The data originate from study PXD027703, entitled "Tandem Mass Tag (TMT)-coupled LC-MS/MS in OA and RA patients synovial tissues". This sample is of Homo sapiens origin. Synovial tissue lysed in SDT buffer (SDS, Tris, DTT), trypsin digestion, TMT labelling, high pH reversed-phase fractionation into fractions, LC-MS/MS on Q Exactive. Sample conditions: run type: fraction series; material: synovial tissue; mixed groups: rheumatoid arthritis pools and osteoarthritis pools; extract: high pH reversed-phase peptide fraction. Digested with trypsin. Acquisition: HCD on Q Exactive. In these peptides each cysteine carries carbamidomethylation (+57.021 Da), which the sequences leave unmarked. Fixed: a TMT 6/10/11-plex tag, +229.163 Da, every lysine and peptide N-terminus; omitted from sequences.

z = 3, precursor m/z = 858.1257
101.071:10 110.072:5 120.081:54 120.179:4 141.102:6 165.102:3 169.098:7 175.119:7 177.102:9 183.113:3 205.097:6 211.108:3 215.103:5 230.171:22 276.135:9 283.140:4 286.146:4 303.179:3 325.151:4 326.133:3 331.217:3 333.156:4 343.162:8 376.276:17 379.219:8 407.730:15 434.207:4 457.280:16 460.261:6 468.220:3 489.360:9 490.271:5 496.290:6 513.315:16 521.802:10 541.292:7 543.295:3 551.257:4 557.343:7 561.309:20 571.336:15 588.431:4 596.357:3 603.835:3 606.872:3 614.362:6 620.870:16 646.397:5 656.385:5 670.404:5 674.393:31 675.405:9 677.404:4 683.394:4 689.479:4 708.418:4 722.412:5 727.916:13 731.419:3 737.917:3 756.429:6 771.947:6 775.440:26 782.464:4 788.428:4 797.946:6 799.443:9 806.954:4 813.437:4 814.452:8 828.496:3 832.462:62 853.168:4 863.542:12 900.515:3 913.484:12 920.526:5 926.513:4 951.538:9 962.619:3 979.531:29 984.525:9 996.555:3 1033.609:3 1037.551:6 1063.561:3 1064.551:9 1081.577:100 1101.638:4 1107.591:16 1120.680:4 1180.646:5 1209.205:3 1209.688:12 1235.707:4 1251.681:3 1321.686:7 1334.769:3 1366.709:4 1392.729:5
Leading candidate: TETITGFQVDAVPANGQTPIQR, 0.99
Modified residues: only the fixed ones
Chemical formula: C109[13C]4H183N30[15N]O37
Error: +2.2 ppm
Intensity explained: 64%
Bonds covered: 19 of 21
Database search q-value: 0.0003
Order taken from the database: G16-Q17, P19-I20
Fragment assignments: y10+ at 1081.58; b6+ at 832.46; imm. F at 120.08; b4+ at 674.39; b7+ at 979.53; b5+ at 775.44; whole tag at 230.17; b3+ at 561.31; y4+ at 513.32; b8+ at 1107.59; y8+ at 913.48; imm. Q at 101.07; y7+ at 799.44; y10-NH3+ at 1064.55; a7+ at 951.54; int(GF-CO) at 177.10; y9+ at 984.53; int(FQ) at 276.14; int(QVD) at 343.16; b6-H2O+ at 814.45; y1+ at 175.12; b10+ at 1321.69; int(PA) at 169.10; y10++ at 541.29; int(PA-CO) at 141.10; y5+ at 614.36; b2+ at 460.26; int(GF) at 205.10; y4-NH3+ at 496.29; int(VD) at 215.10; b11+ at 1392.73; y11+ at 1180.65; a4+ at 646.40; b4-H2O+ at 656.39; int(GFQ) at 333.16; int(TGFQ) at 434.21; int(PAN) at 283.14; y13+ at 1366.71; y10-H2O+ at 1063.56; y12+ at 1251.68; y2+ at 303.18; int(PANGQ) at 468.22; b3-H2O+ at 543.30; b1+ at 331.22; y5-H2O+ at 596.36
Further peaks fit a co-eluting peptide: GGKPDEVVVDGTVSSTVLK, 3+, precursor 858.84. Ions: y1+ at 376.28; y2+ at 489.36; y3+ at 588.43; y4+ at 689.48; y6+ at 863.54; y9+ at 1120.68; y10+ at 1235.71; y11+ at 1334.77